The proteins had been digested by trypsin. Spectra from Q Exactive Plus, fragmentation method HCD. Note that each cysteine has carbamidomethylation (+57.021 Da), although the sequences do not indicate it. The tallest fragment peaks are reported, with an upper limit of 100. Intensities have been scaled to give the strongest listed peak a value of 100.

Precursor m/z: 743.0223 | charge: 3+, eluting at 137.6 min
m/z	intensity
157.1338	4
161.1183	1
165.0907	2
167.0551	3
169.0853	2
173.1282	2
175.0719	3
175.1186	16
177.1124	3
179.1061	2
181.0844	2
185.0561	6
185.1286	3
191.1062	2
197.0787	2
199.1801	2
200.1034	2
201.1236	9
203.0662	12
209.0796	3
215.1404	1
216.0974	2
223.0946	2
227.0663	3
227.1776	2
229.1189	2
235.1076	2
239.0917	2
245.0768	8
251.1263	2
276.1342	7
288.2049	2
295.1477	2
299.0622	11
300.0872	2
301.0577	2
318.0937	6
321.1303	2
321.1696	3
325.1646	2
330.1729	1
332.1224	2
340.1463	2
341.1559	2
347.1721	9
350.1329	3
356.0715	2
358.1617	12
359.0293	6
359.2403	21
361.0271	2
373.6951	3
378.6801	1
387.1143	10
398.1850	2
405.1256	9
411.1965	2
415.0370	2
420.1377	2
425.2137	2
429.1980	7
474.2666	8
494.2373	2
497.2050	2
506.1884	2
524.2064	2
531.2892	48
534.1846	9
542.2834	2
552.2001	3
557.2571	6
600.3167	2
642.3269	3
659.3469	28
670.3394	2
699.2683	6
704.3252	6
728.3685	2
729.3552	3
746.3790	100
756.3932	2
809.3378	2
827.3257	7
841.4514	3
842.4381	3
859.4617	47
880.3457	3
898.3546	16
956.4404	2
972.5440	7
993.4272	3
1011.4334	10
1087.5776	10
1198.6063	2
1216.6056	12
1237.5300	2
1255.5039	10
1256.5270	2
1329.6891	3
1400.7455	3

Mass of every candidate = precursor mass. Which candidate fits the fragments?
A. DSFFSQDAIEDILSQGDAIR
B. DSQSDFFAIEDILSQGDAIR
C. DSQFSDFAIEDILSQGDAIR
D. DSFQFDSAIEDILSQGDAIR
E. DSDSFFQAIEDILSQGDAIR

E

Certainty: 99%
Fragment matches: 175.1186 = y1 +R | 288.2049 = y2 +I | 359.2403 = y3 +A | 474.2666 = y4 +D | 531.2892 = y5 +G | 659.3469 = y6 +Q | 330.1729 = y6^2 | 746.3790 = y7 +S | 373.6951 = y7^2 | 859.4617 = y8 +L | 972.5440 = y9 +I | 1087.5776 = y10 +D | 1216.6056 = y11 +E | 1329.6891 = y12 +I | 1400.7455 = y13 +A | 203.0662 = b2 +DS | 318.0937 = b3 +D | 405.1256 = b4 +S | 552.2001 = b5 +F | 699.2683 = b6 +F | 827.3257 = b7 +Q | 898.3546 = b8 +A | 1011.4334 = b9 +I | 1255.5039 = b11 +ED | 642.3269 = y6-NH3 | 321.1696 = y6-H2O^2 | 728.3685 = y7-H2O | 729.3552 = y7-NH3 | 841.4514 = y8-H2O | 842.4381 = y8-NH3 | 1198.6063 = y11-H2O | 756.3932 = y14-NH3^2 | 185.0561 = b2-H2O | 300.0872 = b3-H2O | 387.1143 = b4-H2O | 534.1846 = b5-H2O | 880.3457 = b8-H2O | 993.4272 = b9-H2O | 175.0719 = a2 | 157.1338 = internal AI-CO | 173.1282 = internal LS-CO | 185.1286 = internal AI | 199.1801 = internal IL-CO | 200.1034 = internal QA | 201.1236 = internal LS | 216.0974 = internal SQ | 227.0663 = internal ED-H2O | 227.1776 = internal IL | 229.1189 = internal DI | 235.1076 = internal SF | 245.0768 = internal ED | 276.1342 = internal FQ | 332.1224 = internal DSF-H2O | 347.1721 = internal FQA | 350.1329 = internal DSF | 358.1617 = internal IED | 429.1980 = internal AIED | 494.2373 = internal FFQA | 497.2050 = internal DSFF